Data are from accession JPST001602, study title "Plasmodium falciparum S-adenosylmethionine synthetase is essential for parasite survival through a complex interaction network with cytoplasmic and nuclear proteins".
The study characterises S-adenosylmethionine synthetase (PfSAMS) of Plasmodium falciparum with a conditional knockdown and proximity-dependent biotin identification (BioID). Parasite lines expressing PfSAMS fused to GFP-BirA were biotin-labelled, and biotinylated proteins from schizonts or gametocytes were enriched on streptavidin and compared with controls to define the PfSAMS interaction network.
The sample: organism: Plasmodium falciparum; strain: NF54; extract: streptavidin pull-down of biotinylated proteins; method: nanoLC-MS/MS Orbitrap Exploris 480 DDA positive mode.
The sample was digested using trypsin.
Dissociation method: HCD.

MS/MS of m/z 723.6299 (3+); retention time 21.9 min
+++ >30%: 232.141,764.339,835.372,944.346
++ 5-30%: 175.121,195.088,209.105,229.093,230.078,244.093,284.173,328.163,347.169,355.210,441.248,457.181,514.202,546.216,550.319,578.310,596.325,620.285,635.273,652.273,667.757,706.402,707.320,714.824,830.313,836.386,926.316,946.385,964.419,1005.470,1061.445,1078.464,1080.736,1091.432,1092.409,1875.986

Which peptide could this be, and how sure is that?
1) HGFDGSGGDNFNEAGSC[+57.0215]IDGR - 99%

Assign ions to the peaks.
[(764.339, "y7"), (944.346, "b10"), (835.372, "y8"), (232.141, "y2"), (964.419, "y9"), (1091.432, "b11"), (830.313, "b9"), (347.169, "y3"), (620.285, "y5"), (229.093, "b4 2+"), (1078.464, "y10"), (707.320, "y6"), (667.757, "b13 2+"), (546.216, "b11 2+"), (244.093, "internal NE"), (195.088, "b2"), (230.078, "internal DN"), (514.202, "b5"), (1061.445, "y10-NH3"), (175.121, "y1"), (457.181, "b4")]